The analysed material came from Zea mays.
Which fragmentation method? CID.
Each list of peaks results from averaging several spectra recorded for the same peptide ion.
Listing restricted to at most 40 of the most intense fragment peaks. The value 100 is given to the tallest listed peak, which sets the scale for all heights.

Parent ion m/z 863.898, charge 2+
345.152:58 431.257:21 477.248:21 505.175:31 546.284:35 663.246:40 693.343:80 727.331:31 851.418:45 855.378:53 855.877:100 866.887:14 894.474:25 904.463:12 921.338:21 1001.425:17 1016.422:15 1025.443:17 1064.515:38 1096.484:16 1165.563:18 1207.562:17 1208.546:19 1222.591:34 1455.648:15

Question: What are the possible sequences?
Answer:
1) C[+57.0215]IAC[+57.0215]GTGNSIFDGNIK (99%)

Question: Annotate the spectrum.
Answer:
ion	m/z
b3	345.152
y4	431.257
b4	505.175
y5	546.284
b6	663.246
y6	693.343
y14²⁺	727.331
prec-NH3²⁺	855.378
prec-NH3²⁺+i	855.877
b9	921.338
b10-H2O	1016.422
y10	1064.515
y11	1165.563
y12	1222.591